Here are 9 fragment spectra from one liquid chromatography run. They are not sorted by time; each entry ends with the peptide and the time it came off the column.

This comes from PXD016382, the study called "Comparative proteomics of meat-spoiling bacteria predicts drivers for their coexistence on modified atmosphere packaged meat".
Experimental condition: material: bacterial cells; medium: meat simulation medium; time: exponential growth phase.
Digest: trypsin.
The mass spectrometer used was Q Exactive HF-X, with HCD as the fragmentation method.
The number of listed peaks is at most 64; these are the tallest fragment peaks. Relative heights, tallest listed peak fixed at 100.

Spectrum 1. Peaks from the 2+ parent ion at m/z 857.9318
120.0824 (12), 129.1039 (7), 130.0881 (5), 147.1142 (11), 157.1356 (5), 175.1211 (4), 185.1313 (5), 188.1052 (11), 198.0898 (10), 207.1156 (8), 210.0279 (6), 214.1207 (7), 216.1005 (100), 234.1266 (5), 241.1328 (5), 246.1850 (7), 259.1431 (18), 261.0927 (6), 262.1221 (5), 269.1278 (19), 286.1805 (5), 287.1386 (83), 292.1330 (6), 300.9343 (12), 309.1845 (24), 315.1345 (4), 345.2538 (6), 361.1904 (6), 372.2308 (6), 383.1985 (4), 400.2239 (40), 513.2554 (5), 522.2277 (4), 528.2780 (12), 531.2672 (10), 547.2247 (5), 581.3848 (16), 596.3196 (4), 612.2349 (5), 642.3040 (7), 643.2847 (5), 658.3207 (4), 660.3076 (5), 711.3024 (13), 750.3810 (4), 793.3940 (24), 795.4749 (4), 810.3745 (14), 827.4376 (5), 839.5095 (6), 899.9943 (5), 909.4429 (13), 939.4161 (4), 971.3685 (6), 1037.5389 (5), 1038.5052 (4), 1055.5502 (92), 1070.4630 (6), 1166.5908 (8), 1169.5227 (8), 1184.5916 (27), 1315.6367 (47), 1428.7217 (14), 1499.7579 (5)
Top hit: NTAIMEPMMDHVVVK
Confidence: confident, 99%
Peak identities: {"129.1039": "y1-18", "130.0881": "y1-17", "147.1142": "y1", "157.1356": "internal AI-28", "185.1313": "internal AI", "188.1052": "a2", "198.0898": "b2-18", "216.1005": "b2", "246.1850": "y2", "259.1431": "a3", "261.0927": "internal ME", "269.1278": "b3-18", "286.1805": "internal TAI", "287.1386": "b3", "345.2538": "y3", "372.2308": "a4", "383.1985": "b4-17", "400.2239": "b4", "513.2554": "b5-18", "528.2780": "y9^2+", "531.2672": "b5", "581.3848": "y5", "612.2349": "internal PMMDH", "642.3040": "b6-18", "643.2847": "b6-17", "658.3207": "y11^2+", "660.3076": "b6", "711.3024": "internal PMMDHV", "750.3810": "y13^2+", "1037.5389": "y9-18", "1055.5502": "y9", "1166.5908": "y10-18", "1184.5916": "y10", "1315.6367": "y11", "1428.7217": "y12", "1499.7579": "y13"}
Recorded at 48.1 min

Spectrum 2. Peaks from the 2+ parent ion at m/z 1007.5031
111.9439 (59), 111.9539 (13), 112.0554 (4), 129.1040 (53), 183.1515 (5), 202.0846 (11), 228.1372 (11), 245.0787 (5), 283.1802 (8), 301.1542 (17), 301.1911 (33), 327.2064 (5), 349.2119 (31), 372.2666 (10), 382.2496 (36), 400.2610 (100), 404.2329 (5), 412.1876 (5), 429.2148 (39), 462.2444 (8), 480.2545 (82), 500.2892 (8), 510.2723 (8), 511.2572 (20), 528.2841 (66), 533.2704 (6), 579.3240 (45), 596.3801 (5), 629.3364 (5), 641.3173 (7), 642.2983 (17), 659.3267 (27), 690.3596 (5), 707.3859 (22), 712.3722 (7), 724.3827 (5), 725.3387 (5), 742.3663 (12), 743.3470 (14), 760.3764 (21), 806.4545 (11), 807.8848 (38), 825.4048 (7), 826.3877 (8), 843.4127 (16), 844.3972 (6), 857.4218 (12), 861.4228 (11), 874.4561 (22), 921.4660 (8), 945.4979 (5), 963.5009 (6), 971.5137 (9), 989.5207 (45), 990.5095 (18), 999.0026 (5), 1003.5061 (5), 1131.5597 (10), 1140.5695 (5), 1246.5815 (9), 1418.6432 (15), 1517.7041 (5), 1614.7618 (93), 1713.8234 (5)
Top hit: ATKVPVGDDQEPMLEQTR
Confidence: probable, 90%
Peak identities: {"283.1802": "b3-18", "301.1911": "b3", "372.2666": "a4", "382.2496": "b4-18", "400.2610": "b4", "404.2329": "y3", "533.2704": "y4", "596.3801": "b6", "629.3364": "y5-17", "760.3764": "y6-17", "807.8848": "y14^2+", "857.4218": "y15^2+", "861.4228": "b16-17^2+", "874.4561": "y7", "921.4660": "y16^2+", "999.0026": "precursor-17^2+", "1003.5061": "y8", "1131.5597": "y9", "1140.5695": "b11", "1246.5815": "y10", "1418.6432": "y12", "1517.7041": "y13", "1614.7618": "y14", "1713.8234": "y15"}
Recorded at 38.8 min

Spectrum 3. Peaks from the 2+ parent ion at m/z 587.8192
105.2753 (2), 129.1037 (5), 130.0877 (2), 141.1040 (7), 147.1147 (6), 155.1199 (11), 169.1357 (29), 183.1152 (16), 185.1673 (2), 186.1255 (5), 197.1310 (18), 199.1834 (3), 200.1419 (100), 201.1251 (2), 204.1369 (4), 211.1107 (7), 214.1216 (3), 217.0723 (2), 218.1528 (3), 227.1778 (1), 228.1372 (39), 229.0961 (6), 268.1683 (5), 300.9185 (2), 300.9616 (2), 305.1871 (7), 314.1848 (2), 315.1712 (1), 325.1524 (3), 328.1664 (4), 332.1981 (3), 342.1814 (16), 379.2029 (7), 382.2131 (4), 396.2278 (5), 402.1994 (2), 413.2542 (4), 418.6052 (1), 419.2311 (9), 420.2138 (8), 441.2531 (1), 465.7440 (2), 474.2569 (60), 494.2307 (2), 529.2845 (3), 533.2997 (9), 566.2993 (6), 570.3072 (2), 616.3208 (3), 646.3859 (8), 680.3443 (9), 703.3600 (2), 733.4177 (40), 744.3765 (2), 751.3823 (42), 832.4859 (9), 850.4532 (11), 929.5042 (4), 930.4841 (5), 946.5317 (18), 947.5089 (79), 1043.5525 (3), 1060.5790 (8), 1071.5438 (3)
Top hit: NIPVANFSQGK
Confidence: probable, 90%
Peak identities: {"129.1037": "y1-18", "130.0877": "y1-17", "147.1147": "y1", "169.1357": "internal PV-28", "186.1255": "y2-18", "197.1310": "internal PV", "200.1419": "a2", "204.1369": "y2", "211.1107": "b2-17", "228.1372": "b2", "268.1683": "internal PVA", "314.1848": "y3-18", "315.1712": "y3-17", "332.1981": "y3", "382.2131": "internal PVAN", "402.1994": "y4-17", "419.2311": "y4", "465.7440": "y9-17^2+", "474.2569": "y9^2+", "529.2845": "internal PVANF", "566.2993": "y5", "616.3208": "internal PVANFS", "680.3443": "y6", "751.3823": "y7", "850.4532": "y8", "929.5042": "y9-18", "930.4841": "y9-17", "947.5089": "y9"}
Apparently also in the isolation window: INNVSIIDSAK/2 at m/z 587.34, with y2 218.1528, y3 305.1871, b3 342.1814, y4 420.2138, b4 441.2531, y5 533.2997, y6 646.3859, y7 733.4177, y8 832.4859, y9 946.5317, y10 1060.5790
Recorded at 41.1 min

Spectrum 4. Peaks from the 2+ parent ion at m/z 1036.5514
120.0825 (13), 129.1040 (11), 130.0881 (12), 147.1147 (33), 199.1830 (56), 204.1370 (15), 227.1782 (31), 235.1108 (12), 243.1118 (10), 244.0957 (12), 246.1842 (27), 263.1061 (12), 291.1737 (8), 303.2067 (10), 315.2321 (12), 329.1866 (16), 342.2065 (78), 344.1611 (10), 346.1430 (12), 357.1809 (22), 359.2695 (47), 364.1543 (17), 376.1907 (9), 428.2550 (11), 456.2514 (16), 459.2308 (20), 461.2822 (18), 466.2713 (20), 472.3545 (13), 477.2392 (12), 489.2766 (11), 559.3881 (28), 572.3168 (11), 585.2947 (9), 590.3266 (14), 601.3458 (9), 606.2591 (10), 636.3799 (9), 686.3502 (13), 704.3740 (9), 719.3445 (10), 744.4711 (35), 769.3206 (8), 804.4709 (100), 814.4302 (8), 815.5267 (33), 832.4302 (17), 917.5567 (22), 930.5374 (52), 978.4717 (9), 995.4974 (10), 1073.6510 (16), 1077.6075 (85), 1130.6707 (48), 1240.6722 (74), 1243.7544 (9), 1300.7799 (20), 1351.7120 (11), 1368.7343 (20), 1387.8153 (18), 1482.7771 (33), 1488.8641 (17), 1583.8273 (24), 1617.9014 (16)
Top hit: IIDFTNQYFDAGQSILVK
Confidence: confident, 99%
Peak identities: {"120.0825": "imm. F", "129.1040": "y1-18", "130.0881": "y1-17", "147.1147": "y1", "199.1830": "a2", "227.1782": "b2", "235.1108": "internal DF-28", "243.1118": "internal NQ", "246.1842": "y2", "263.1061": "internal DF", "329.1866": "internal QSI", "342.2065": "b3", "344.1611": "internal TNQ", "346.1430": "internal DFT-18", "359.2695": "y3", "364.1543": "internal DFT", "376.1907": "internal IDF", "461.2822": "a4", "472.3545": "y4", "477.2392": "internal IDFT", "489.2766": "b4", "559.3881": "y5", "572.3168": "b5-18", "590.3266": "b5", "704.3740": "b6", "744.4711": "y7", "832.4302": "b7", "930.5374": "y9", "978.4717": "b8-17", "995.4974": "b8", "1077.6075": "y10", "1240.6722": "y11", "1351.7120": "y12-17", "1368.7343": "y12", "1482.7771": "y13", "1583.8273": "y14"}
Apparently also in the isolation window: AGDLVETSGLGGVIPAGLYVGK/2 at m/z 1037.08, with y2 204.1370, b3 244.0957, y3 303.2067, b4 357.1809, b5 456.2514, y4 466.2713, b6 585.2947, y6 636.3799, y8 804.4709, y9 917.5567, y11 1073.6510, y12 1130.6707, y13 1243.7544, y14 1300.7799, y15 1387.8153, y16 1488.8641, y17 1617.9014
Recorded at 59.7 min

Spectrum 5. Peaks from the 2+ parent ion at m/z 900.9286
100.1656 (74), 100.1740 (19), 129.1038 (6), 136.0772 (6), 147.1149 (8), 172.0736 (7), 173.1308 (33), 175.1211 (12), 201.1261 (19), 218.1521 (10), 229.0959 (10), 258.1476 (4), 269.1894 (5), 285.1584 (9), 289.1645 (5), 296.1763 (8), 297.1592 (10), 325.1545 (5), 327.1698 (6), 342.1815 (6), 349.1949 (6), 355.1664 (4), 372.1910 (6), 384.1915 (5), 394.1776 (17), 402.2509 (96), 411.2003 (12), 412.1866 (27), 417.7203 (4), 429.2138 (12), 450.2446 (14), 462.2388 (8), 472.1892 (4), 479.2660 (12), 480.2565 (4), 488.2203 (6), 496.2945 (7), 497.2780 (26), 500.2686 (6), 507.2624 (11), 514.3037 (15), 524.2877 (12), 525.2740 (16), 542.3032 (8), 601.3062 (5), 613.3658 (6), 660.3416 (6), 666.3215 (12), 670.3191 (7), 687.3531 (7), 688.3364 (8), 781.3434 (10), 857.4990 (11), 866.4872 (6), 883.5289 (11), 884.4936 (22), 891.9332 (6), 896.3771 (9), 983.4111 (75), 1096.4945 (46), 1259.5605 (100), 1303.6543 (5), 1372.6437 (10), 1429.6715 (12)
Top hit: SLGNGIYISDDTDTMAK
Confidence: confident, 99%
Peak identities: {"129.1038": "y1-18", "136.0772": "imm. Y", "147.1149": "y1", "172.0736": "internal GN", "173.1308": "a2", "201.1261": "b2", "218.1521": "y2", "229.0959": "internal GNG", "258.1476": "b3", "285.1584": "internal LGN", "342.1815": "internal LGNG", "349.1949": "y3", "355.1664": "b4-17", "372.1910": "b4", "411.2003": "b5-18", "412.1866": "b5-17", "429.2138": "b5", "450.2446": "y4", "514.3037": "a6", "524.2877": "b6-18", "525.2740": "b6-17", "542.3032": "b6", "666.3215": "y6", "687.3531": "b7-18", "688.3364": "b7-17", "781.3434": "y7", "891.9332": "precursor-18^2+", "896.3771": "y8", "983.4111": "y9", "1096.4945": "y10", "1259.5605": "y11", "1372.6437": "y12", "1429.6715": "y13"}
Recorded at 46.4 min

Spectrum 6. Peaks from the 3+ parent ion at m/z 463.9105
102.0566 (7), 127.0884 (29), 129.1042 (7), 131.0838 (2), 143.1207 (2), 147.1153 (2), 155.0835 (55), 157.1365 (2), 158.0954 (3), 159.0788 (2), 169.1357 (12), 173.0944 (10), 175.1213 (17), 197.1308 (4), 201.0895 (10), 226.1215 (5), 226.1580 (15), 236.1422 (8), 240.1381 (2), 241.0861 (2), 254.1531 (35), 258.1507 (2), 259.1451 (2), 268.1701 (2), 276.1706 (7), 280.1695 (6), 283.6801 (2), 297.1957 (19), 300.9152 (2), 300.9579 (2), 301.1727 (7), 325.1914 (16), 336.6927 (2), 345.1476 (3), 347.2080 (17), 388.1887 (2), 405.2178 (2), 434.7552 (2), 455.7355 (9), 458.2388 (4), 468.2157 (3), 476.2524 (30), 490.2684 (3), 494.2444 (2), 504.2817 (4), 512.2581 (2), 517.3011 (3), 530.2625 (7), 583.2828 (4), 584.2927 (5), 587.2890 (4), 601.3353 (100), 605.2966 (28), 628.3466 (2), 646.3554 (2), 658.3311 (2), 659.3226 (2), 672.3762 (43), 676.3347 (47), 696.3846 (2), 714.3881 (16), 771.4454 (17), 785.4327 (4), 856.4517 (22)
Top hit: KQASDAIAEEATR
Confidence: confident, 99%
Peak identities: {"102.0566": "imm. E", "158.0954": "y1-17", "175.1213": "y1", "240.1381": "b2-17", "259.1451": "y2-17", "276.1706": "y2", "345.1476": "internal ASDA", "347.2080": "y3", "458.2388": "y4-18", "476.2524": "y4", "512.2581": "b5-18", "530.2625": "b5", "587.2890": "y5-18", "605.2966": "y5", "676.3347": "y6", "714.3881": "b7", "785.4327": "b8"}
Apparently also in the isolation window: GPVAPVTER/2 at m/z 463.27, with b2 155.0835, b3 254.1531, b4 325.1914, y4 504.2817, y5 601.3353, y6 672.3762, y7 771.4454
Recorded at 29.4 min

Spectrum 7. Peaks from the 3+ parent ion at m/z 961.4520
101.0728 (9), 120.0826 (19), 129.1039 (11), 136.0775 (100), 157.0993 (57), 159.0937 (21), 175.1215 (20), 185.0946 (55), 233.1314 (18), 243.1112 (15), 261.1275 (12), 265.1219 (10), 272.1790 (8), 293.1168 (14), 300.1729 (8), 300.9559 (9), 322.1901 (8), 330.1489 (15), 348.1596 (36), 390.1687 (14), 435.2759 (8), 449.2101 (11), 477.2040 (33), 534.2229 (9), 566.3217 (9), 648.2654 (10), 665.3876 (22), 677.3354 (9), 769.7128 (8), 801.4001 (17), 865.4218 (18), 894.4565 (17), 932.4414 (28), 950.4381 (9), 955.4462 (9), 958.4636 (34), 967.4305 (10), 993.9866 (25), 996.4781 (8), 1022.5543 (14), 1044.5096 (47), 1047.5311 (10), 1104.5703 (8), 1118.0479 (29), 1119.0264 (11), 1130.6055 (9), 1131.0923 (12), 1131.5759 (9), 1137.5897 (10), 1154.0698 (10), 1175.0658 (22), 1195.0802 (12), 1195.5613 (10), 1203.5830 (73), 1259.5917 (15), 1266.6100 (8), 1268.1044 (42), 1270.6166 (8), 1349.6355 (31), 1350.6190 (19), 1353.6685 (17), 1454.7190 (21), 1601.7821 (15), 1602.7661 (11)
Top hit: SPYEGNFTAWQFTSEDKNDVMLFR
Confidence: confident, 99%
Peak identities: {"101.0728": "imm. Q", "120.0826": "imm. F", "136.0775": "imm. Y", "157.0993": "a2", "159.0937": "imm. W", "175.1215": "y1", "185.0946": "b2", "233.1314": "internal PY-28", "261.1275": "internal PY", "265.1219": "internal YE-28", "293.1168": "internal YE", "322.1901": "y2", "330.1489": "b3-18", "348.1596": "b3", "390.1687": "internal PYE", "435.2759": "y3", "449.2101": "a4", "477.2040": "b4", "534.2229": "b5", "566.3217": "y4", "648.2654": "b6", "665.3876": "y5", "677.3354": "y11^2+", "801.4001": "y13^2+", "865.4218": "y14^2+", "894.4565": "y7", "932.4414": "y23^3+", "955.4462": "precursor-18^3+", "958.4636": "y15^2+", "967.4305": "b9", "993.9866": "y16^2+", "1022.5543": "y8", "1044.5096": "y17^2+", "1118.0479": "y18^2+", "1137.5897": "y9", "1175.0658": "y19^2+", "1195.0802": "y20-17^2+", "1203.5830": "y20^2+", "1259.5917": "y21-17^2+", "1266.6100": "y10", "1268.1044": "y21^2+", "1349.6355": "y22^2+", "1353.6685": "y11", "1454.7190": "y12", "1601.7821": "y13"}
Recorded at 58.1 min

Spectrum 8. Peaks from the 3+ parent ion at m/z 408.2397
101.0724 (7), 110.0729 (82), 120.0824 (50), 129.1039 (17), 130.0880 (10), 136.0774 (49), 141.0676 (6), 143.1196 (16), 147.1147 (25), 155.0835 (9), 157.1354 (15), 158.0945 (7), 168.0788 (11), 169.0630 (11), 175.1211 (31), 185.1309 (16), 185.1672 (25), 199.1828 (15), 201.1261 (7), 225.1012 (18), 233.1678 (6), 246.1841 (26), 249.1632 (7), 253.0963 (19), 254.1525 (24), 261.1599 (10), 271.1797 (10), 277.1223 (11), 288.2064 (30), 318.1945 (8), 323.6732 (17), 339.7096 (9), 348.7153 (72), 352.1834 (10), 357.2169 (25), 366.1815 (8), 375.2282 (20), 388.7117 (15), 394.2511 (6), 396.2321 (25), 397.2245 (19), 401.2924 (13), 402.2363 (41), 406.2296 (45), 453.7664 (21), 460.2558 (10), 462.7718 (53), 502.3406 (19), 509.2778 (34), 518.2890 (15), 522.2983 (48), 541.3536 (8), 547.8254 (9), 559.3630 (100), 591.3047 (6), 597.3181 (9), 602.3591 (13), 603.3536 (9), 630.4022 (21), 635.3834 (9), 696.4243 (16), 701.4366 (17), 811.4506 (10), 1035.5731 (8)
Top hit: QGILDHGTLLR
Confidence: confident, 99%
Peak identities: {"101.0724": "a1", "110.0729": "imm. H", "158.0945": "a2", "168.0788": "b2-18", "169.0630": "b2-17", "175.1211": "y1", "225.1012": "internal DH-28", "253.0963": "internal DH", "271.1797": "a3", "288.2064": "y2", "323.6732": "b6-18^2+", "339.7096": "y6-18^2+", "348.7153": "y6^2+", "352.1834": "b7-18^2+", "366.1815": "internal LDH", "394.2511": "b4-18", "397.2245": "y7-18^2+", "401.2924": "y3", "402.2363": "precursor-18^3+", "406.2296": "y7^2+", "453.7664": "y8-18^2+", "462.7718": "y8^2+", "502.3406": "y4", "509.2778": "b5-18", "541.3536": "y5-18", "547.8254": "y10^2+", "559.3630": "y5", "696.4243": "y6", "811.4506": "y7"}
Recorded at 44.0 min

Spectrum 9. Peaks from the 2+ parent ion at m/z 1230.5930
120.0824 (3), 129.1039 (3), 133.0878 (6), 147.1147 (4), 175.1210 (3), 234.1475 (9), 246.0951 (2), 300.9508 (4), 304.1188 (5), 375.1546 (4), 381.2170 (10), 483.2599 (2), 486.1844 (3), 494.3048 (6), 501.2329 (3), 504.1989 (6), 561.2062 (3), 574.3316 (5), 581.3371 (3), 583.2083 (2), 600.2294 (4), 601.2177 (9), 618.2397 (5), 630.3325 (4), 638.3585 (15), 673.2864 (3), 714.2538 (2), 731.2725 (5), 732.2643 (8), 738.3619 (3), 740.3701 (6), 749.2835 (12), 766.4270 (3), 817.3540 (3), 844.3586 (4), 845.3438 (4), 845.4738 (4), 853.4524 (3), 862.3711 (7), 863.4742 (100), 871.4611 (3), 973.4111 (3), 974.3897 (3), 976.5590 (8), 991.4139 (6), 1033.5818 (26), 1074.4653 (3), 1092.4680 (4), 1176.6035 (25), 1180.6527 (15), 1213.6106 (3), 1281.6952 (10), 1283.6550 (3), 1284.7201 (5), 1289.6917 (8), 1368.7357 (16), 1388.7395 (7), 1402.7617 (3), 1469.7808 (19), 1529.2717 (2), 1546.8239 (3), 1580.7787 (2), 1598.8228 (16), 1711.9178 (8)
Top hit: TSDAENMLETSTFGLPQGSLFSK
Confidence: probable, 90%
Peak identities: {"120.0824": "imm. F", "129.1039": "y1-18", "147.1147": "y1", "234.1475": "y2", "246.0951": "internal NM", "304.1188": "b3", "375.1546": "b4", "381.2170": "y3", "483.2599": "internal PQGSL", "486.1844": "b5-18", "494.3048": "y4", "504.1989": "b5", "581.3371": "y5", "600.2294": "b6-18", "601.2177": "b6-17", "618.2397": "b6", "630.3325": "internal PQGSLF", "638.3585": "y6", "731.2725": "b7-18", "732.2643": "b7-17", "749.2835": "b7", "766.4270": "y7", "844.3586": "b8-18", "845.3438": "b8-17", "862.3711": "b8", "863.4742": "y8", "973.4111": "b9-18", "974.3897": "b9-17", "976.5590": "y9", "991.4139": "b9", "1033.5818": "y10", "1074.4653": "b10-18", "1092.4680": "b10", "1180.6527": "y11", "1281.6952": "y12", "1368.7357": "y13", "1469.7808": "y14", "1598.8228": "y15", "1711.9178": "y16"}
Recorded at 60.4 min